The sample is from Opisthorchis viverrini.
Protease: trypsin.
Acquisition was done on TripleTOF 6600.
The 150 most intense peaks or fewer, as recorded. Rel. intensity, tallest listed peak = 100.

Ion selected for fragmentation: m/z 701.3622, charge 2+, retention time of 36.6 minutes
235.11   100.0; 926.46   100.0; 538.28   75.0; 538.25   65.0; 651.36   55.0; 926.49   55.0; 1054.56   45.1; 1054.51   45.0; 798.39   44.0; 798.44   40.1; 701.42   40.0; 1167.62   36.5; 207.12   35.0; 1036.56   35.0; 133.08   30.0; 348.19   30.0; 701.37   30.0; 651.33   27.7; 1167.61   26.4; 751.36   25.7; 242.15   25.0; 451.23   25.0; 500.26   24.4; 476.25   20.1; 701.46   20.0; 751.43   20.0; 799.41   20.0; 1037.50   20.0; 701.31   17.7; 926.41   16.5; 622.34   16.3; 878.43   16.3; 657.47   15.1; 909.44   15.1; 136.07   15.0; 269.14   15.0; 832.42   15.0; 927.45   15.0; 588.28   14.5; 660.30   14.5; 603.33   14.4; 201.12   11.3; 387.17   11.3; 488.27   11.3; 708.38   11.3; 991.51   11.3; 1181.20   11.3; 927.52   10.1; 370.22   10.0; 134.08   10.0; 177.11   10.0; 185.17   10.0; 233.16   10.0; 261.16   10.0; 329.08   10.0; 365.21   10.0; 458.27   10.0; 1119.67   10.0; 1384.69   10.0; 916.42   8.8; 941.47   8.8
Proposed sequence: SFLQQFISFER, probability 99%
Modified residues: none
Intensity explained: 48%
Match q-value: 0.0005
Stretches of unproven order: S1-F2, F9-R11
Labelled peaks: b2 235.11, y7 926.46, y4 538.25, y5 651.36, y8 1054.51, y6 798.44, y9 1167.62, a2 207.12, y8-H2O 1036.56, b3 348.19, parent++ 701.37, b6 751.36, int. LQ 242.15, y3 451.23, b4 476.25, y8-NH3 1037.50, y7-NH3 909.44, int. IS 201.12, int. FL-CO 233.16, int. FL 261.16